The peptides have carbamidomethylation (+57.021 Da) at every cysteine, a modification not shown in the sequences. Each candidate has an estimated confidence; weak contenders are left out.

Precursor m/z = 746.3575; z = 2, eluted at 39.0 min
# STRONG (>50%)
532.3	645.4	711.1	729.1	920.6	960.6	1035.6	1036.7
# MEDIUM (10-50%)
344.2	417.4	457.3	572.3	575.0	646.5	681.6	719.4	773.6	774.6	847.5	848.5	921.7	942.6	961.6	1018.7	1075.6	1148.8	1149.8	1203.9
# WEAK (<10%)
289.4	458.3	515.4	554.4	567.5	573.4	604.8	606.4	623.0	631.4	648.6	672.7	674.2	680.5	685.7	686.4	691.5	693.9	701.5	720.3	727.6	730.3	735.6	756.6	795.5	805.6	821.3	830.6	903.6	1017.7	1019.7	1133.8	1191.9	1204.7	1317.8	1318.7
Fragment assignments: y2+ = 289.4, y3+ = 417.4, y4+ = 532.3, y5+ = 645.4, y6+ = 773.6, y7+ = 920.6, y8+ = 1035.6, y9+ = 1148.8, y9++ = 575.0, y10++ = 631.4, b3+ = 344.2, b4+ = 457.3, b5+ = 572.3, b6+ = 719.4, b7+ = 847.5, b8+ = 960.6, b9+ = 1075.6, b11+ = 1317.8, y7-NH3+ = 903.6, b5-H2O+ = 554.4, b6-H2O+ = 701.5, b7-NH3+ = 830.6, b8-H2O+ = 942.6, b4+ isotope = 458.3, b5+ isotope = 573.4, y5+ isotope = 646.5, b6+ isotope = 720.3, y6+ isotope = 774.6, b7+ isotope = 848.5, y7+ isotope = 921.7, b8+ isotope = 961.6, y8+ isotope = 1036.7, y9+ isotope = 1149.8
Putative peptide: DDLLDFQIDQNR
Confidence in the match: secure, 99%
Theoretical neutral mass: 1490.7001 Da
Intensity explained: 74%
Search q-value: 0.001
Protein match: Phenylalanine--tRNA ligase beta subunit (pheT, Q6MT18)
Precursor neutral mass: 1490.700 Da

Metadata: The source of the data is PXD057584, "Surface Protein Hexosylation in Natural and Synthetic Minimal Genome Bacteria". Species in the dataset: Mycoplasmoides genitalium G37 and Mycoplasma mycoides subsp. capri str. GM12. Sample conditions: strain: JCVI-Syn3A; material: membrane-enriched cell fraction; genotype: synthetic minimal genome; medium: SP4 medium with 3 mg/mL maltose; time: stationary phase; extract: trypsin/Lys-C digest, C18 cleanup. The sample was digested using trypsin. The instrument was LTQ Orbitrap Velos Pro. MS2 resolution: low (0.5 m/z tolerance).